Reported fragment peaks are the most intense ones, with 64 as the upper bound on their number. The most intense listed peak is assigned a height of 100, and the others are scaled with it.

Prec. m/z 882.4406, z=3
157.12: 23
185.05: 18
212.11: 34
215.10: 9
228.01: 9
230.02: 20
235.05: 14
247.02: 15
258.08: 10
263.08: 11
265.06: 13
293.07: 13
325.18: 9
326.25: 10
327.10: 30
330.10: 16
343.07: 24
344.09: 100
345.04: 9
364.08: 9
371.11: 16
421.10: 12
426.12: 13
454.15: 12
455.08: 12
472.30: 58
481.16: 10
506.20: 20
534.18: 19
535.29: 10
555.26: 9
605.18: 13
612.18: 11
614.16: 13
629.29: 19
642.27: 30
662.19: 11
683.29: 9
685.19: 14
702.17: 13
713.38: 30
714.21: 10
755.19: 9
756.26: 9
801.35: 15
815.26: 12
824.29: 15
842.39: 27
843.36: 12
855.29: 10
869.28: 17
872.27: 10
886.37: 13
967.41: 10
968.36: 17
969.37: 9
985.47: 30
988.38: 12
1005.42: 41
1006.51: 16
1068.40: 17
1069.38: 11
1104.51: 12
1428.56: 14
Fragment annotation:
| m/z | ion |
|---|---|
| 247.02 | y2 +NN |
| 344.09 | y3 +P |
| 472.30 | y4 +K |
| 293.07 | y5(2+) +L |
| 642.27 | y6 +G |
| 713.38 | y7 +A |
| 842.39 | y8 +E |
| 1005.42 | y9 +Y |
| 1104.51 | y10 +V |
| 185.05 | b2 +AI |
| 629.29 | b6 |
| 815.26 | b8 +AD |
| 886.37 | b9 +A |
| 985.47 | b10 +V |
| 1428.56 | b15 |
| 230.02 | y2-NH3 |
| 327.10 | y3-NH3 |
| 454.15 | y4-H2O |
| 988.38 | y9-NH3 |
| 612.18 | b6-NH3 |
| 683.29 | b7-NH3 |
| 869.28 | b9-NH3 |
| 968.36 | b10-NH3 |
| 1068.40 | b11-H2O |
| 157.12 | a2 |
| 967.41 | b10-H2O or b19(2+) |
| 714.21 | y7 13C |
| 843.36 | y8 13C |
| 969.37 | b10-NH3 13C |
| 1006.51 | y9 13C |
Sequence: AISNNEADAVTLDGGLVYEAGLKPNN - 0.99
Modifications: none
Calculated mass: 2644.2980 Da
Backbone bonds with an ion: 15 of 25
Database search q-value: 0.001
Stretches of unproven order: A1-I2, S3-E6, A7-D8, T11-G15

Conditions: The proteins underwent trypsin digestion. Ion dissociation was performed by HCD. MS2 resolution: low (0.5 m/z tolerance).